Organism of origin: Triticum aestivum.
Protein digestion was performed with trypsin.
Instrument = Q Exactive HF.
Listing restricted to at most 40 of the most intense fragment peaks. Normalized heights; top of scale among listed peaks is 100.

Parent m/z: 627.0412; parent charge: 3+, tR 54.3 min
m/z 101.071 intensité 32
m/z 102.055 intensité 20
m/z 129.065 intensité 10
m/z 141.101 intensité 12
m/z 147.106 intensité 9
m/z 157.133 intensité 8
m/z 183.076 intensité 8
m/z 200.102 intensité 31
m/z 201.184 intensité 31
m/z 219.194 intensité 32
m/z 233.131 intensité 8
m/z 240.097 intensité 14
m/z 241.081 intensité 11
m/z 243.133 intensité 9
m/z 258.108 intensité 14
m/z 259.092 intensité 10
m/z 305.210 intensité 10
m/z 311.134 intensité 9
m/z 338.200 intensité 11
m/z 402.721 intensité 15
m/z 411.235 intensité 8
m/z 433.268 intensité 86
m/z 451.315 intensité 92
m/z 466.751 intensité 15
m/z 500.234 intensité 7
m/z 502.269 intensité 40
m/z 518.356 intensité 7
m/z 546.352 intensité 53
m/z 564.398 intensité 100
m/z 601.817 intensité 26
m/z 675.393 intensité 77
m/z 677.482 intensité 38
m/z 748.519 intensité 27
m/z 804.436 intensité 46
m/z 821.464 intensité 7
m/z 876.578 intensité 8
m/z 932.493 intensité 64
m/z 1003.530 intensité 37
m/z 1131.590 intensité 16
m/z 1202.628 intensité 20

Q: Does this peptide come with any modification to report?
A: Yes, an iTRAQ 8-plex tag on the N-terminus and an iTRAQ 8-plex tag on K11.

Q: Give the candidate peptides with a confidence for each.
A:
1. (itraq8)-QLEEQAQAILK(itraq8): 0.99

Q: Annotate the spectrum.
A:
ion	m/z
Q immonium	101.071
E immonium	102.055
QA internal	200.102
EQ-H2O internal	240.097
EE-H2O internal	241.081
LE internal	243.133
EQ internal	258.108
EE internal	259.092
tag ion	305.210
b1	433.268
y1	451.315
LEEQ internal	500.234
a2	518.356
b2	546.352
y2	564.398
b3	675.393
y3	677.482
y4	748.519
b4	804.436
y5	876.578
b5	932.493
b6	1003.530
b7	1131.590
b8	1202.628

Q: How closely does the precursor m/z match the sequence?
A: The calculated m/z equals 627.0418; accordingly, the error equals -1.0 ppm.

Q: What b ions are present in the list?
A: b1, b2, b3, b4, b5, b6, b7 and b8.